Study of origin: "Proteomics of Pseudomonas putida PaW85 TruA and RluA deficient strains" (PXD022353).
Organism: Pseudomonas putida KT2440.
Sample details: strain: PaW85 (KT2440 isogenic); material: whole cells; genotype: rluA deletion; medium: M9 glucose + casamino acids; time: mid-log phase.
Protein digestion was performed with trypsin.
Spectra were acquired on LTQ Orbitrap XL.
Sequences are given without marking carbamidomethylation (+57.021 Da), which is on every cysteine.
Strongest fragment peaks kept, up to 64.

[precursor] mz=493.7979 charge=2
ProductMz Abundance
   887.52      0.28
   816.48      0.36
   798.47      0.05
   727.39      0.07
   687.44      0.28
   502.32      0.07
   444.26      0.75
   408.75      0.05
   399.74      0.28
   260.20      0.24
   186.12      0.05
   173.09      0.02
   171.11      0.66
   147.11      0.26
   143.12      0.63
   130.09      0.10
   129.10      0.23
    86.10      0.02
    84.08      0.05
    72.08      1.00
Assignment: VAEGKIELK (0.99)
Calculated mass: 985.5808 Da | Bonds covered: 6 of 8 | Observed mass: 985.581 Da | Order not shown by the fragments: G4-K5, I6-E7
Fragment assignments: 147.11 (y1), 260.20 (y2), 502.32 (y4), 687.44 (y6), 816.48 (y7), 408.75 (y7++), 887.52 (y8), 444.26 (y8++), 171.11 (b2), 727.39 (b7), 129.10 (y1-H2O), 130.09 (y1-NH3), 798.47 (y7-H2O), 399.74 (y7-H2O++), 143.12 (a2), 186.12 (internal GK), 72.08 (imm V), 84.08 (imm K-NH3), 86.10 (imm L/I)